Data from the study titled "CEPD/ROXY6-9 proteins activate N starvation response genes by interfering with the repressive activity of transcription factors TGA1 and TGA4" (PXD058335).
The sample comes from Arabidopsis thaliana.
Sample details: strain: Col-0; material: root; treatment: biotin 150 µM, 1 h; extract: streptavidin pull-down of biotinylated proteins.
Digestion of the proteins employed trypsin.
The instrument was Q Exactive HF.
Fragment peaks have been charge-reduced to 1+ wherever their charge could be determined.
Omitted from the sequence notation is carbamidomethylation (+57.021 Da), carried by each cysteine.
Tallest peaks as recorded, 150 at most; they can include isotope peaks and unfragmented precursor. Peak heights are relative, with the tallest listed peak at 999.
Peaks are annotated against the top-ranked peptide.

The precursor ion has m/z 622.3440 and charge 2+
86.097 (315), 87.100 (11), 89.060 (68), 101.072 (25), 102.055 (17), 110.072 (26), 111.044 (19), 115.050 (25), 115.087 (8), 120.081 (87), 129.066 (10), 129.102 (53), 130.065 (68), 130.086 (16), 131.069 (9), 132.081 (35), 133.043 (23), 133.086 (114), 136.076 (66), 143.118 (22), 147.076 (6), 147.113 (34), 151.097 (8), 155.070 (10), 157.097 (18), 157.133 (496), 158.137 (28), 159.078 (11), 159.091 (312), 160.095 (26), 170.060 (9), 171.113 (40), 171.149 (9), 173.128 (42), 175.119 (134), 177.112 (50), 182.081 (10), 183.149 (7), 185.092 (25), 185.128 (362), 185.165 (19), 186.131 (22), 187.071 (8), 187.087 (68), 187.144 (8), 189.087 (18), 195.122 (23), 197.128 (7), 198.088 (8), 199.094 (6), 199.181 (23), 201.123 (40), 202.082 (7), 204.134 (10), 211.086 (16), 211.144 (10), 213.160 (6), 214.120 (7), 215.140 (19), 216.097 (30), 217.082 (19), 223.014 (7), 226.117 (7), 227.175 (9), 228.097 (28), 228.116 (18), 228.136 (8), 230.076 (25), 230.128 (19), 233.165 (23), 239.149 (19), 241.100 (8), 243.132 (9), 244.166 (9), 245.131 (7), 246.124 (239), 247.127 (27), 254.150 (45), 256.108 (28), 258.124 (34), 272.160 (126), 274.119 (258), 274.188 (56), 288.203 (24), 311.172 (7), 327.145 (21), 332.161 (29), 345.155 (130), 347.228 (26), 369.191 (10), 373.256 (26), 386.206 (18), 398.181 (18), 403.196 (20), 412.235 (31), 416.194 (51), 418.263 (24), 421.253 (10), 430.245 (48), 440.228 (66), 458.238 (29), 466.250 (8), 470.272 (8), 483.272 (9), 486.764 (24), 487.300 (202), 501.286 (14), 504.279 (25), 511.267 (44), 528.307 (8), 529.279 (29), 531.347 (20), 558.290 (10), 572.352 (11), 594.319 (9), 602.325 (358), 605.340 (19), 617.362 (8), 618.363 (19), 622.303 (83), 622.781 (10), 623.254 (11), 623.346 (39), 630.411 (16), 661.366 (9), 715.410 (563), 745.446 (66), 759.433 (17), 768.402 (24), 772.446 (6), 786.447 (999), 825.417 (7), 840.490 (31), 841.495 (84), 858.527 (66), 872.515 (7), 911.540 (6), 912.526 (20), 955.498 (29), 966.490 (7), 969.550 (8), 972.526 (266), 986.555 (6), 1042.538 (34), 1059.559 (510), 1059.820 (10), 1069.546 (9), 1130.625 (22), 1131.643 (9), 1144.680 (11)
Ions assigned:
* 786.447 = y7
* 715.410 = y6
* 1059.559 = y9
* 157.133 = a2
* 185.128 = b2
* 602.325 = y5
* 86.097 = imm L/I
* 159.091 = imm W
* 972.526 = y8
* 274.119 = SW internal
* 246.124 = SW-CO internal
* 487.300 = y4
* 175.119 = y1
* 345.155 = SWA internal
* 272.160 = b3
* 440.228 = b4-H2O
* 274.188 = y2
* 430.245 = a4
* 254.150 = b3-H2O
* 511.267 = b5-H2O
* 173.128 = LS-CO internal
* 201.123 = LS internal
* 258.124 = WA internal
* 1042.538 = y9-NH3
* 529.279 = b5
* 458.238 = b4
* 955.498 = y8-NH3
* 256.108 = SW-H2O internal
* 158.137 = a2 isotope
* 247.127 = SW-CO internal isotope
* 160.095 = imm W isotope
* 373.256 = y3
* 230.076 = DN internal
* 486.764 = y8^2+
* 186.131 = b2 isotope
* 327.145 = SWA-H2O internal
* 230.128 = WA-CO internal
* 501.286 = a5
* 87.100 = imm L/I isotope
* 244.166 = a3
* 470.272 = y4-NH3
* 202.082 = DN-CO internal
* 214.120 = NV internal
Match: ALSWAIDNVVR
How sure: 0.99
Runners-up: none
Modifications: none
Chemical formula: C56H90N16O16
Precursor mass error: +1.1 ppm
Backbone bonds with an ion: 9 of 10
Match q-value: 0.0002
Species: Arabidopsis thaliana
Precursor neutral mass: 1242.673 Da
Order not shown by the fragments: A1-L2